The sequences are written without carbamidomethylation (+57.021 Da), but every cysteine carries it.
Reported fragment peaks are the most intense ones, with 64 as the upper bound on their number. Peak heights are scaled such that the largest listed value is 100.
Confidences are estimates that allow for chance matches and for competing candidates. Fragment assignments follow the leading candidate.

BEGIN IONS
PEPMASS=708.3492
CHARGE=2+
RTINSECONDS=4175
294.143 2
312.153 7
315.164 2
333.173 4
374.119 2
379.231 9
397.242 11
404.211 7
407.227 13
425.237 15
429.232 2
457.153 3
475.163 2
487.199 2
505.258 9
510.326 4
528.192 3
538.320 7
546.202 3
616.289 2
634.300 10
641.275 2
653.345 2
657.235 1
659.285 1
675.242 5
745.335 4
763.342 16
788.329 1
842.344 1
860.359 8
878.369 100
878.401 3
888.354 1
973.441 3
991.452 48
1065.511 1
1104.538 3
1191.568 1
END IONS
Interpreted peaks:
- y3+ +EGK, 333.17
- y4+ +A, 404.21
- y5+ +T, 505.26
- y6+ +E, 634.30
- y7+ +E, 763.34
- y8+ +D, 878.37
- y9+ +I, 991.45
- y10+ +L, 1104.54
- y11+ +S, 1191.57
- b3+ +[-17.0265]-QIS, 312.15
- b4+ +L, 425.24
- b5+ +I, 538.32
- b6+ +D, 653.35
- y3-H2O+, 315.16
- y6-H2O+, 616.29
- y7-H2O+, 745.34
- y8-H2O+, 860.36
- y9-H2O+, 973.44
- b3-H2O+, 294.14
- b4-H2O+, 407.23
- b10-H2O+, 1065.51
- a4+, 397.24
- a5+, 510.33
- int(DEE), 374.12
- int(SLID), 429.23
- int(DEET), 475.16
- int(IDEE), 487.20
Sequences that fit:
#1 [-17.0265]-QISLIDEETAEGK (99%)
Mass error: +0.8 ppm
Matched intensity: 90%
Backbone bonds with an ion: 9 of 12

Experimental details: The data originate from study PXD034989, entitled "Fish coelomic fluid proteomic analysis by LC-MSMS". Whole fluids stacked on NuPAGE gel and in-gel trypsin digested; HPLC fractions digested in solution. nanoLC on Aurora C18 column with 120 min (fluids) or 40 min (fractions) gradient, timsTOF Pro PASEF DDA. The proteins had been digested by trypsin. The instrument in this experiment was timsTOF Pro.